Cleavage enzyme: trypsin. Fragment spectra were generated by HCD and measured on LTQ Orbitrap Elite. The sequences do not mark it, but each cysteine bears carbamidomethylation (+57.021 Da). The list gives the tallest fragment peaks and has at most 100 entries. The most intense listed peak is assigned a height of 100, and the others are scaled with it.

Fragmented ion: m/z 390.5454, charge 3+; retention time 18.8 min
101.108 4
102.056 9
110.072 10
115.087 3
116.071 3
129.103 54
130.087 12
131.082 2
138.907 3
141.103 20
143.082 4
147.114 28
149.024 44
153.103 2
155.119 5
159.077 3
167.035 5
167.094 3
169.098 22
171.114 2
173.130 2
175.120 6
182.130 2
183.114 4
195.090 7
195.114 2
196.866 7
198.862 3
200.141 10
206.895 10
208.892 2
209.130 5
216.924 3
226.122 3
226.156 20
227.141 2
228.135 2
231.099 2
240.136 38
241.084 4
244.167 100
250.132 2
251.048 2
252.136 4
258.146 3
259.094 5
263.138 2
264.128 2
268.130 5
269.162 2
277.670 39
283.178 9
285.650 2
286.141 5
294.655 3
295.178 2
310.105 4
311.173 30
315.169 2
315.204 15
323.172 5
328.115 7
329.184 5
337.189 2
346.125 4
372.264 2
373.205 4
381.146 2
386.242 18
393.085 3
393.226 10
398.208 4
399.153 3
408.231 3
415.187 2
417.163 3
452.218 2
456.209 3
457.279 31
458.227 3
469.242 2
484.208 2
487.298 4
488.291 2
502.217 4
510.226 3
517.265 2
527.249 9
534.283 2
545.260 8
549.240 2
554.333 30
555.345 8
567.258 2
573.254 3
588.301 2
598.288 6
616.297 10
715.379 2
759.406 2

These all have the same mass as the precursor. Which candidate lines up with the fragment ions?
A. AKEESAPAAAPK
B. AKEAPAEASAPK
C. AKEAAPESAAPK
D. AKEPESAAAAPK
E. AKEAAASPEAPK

A (AKEESAPAAAPK). Matched b and y ions: 12 for A, 5 for B, 6 for C, 7 for D and 6 for E.

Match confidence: 0.99
Peaks accounted for: 147.114 is y1; 244.167 is y2; 315.204 is y3; 386.242 is y4; 457.279 is y5; 554.333 is y6; 277.670 is y6++; 200.141 is b2; 329.184 is b3; 458.227 is b4; 545.260 is b5; 616.297 is b6; 129.103 is y1-H2O; 130.087 is y1-NH3; 226.156 is y2-H2O; 227.141 is y2-NH3; 182.130 is b2-H2O; 183.114 is b2-NH3; 311.173 is b3-H2O; 527.249 is b5-H2O; 264.128 is b5-H2O++; 598.288 is b6-H2O; 517.265 is a5; 588.301 is a6; 115.087 is int(AA-CO); 131.082 is int(SA-CO); 141.103 is int(AP-CO); 143.082 is int(AA); 159.077 is int(SA); 169.098 is int(AP); 231.099 is int(EE-CO); 240.136 is int(APA); 241.084 is int(EE-H2O); 258.146 is int(KE); 259.094 is int(EE); 328.115 is int(EES-H2O); 346.125 is int(EES); 417.163 is int(EESA); 101.108 is immonium K; 102.056 is immonium E